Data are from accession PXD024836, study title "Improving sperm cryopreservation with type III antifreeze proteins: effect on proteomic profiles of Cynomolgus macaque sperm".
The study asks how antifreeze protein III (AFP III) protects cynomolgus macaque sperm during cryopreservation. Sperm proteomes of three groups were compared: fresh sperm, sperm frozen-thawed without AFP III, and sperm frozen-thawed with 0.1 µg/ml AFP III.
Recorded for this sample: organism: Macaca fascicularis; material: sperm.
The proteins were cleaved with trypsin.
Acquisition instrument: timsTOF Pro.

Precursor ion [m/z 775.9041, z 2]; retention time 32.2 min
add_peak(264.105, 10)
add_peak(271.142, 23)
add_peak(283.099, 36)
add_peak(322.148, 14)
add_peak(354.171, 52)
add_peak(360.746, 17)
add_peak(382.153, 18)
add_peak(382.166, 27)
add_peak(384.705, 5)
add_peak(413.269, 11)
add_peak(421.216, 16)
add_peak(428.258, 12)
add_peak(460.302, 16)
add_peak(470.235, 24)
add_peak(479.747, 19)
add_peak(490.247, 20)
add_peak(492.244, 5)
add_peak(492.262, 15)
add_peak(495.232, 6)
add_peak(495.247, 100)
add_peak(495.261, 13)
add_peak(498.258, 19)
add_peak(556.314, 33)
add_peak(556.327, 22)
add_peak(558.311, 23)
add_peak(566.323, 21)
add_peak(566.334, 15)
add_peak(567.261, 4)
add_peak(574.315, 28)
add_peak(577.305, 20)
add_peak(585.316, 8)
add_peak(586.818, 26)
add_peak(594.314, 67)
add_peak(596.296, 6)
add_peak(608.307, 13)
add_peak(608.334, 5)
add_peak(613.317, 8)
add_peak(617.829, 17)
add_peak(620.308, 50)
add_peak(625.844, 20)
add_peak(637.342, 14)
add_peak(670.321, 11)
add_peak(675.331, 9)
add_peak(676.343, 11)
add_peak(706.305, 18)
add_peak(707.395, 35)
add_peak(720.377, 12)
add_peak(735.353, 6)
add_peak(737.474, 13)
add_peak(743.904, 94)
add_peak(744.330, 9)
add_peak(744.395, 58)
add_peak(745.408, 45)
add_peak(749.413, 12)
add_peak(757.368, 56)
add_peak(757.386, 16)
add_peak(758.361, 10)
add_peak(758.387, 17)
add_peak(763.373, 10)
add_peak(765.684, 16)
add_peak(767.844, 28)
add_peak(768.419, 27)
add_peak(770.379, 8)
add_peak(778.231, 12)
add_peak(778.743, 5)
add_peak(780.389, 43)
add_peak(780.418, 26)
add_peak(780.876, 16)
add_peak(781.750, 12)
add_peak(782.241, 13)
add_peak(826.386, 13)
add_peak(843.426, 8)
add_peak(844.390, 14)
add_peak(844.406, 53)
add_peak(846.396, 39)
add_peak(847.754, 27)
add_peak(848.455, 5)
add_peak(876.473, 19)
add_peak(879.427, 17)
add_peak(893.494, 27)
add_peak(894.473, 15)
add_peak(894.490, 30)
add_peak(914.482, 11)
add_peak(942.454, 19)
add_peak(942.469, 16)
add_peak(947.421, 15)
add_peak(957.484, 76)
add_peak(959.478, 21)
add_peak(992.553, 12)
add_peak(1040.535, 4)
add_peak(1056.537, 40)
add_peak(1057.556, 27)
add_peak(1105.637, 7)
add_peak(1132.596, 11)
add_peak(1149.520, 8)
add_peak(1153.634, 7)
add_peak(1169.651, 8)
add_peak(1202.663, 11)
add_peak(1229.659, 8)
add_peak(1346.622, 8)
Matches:
1. (-17.03)-QGNVLVISHQAVM(+15.99)R (0.99)
Calculated mass: 1549.8035 Da
Intensity explained: 39%
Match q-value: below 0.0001
Precursor neutral mass: 1549.794 Da
Residues whose order the peaks leave open: G2-N3, M13-R14
Peak annotations: y2 = 322.15 | y3 = 421.22 | y4 = 492.26 | y5 = 620.31 | y6 = 757.39 | y7 = 844.41 | y8 = 957.48 | y9 = 1056.54 | y10 = 1169.65 | y10^2+ = 585.32 | y13^2+ = 720.38 | b3 = 283.10 | b4 = 382.17 | b5 = 495.26 | b6 = 594.31 | b7 = 707.40 | b12 = 1229.66 | y4-CH4SO = 428.26 | y5-CH4SO = 556.31 | y7-H2O = 826.39 | y8-H2O^2+ = 470.24 | y9-CH4SO = 992.55 | y10-CH4SO = 1105.64 | y11-H2O^2+ = 625.84 | b6-NH3 = 577.31 | b9-NH3 = 914.48 | a4 = 354.17 | a6 = 566.32 | precursor-CH4SO^2+ = 743.90 | int(LVIS) = 413.27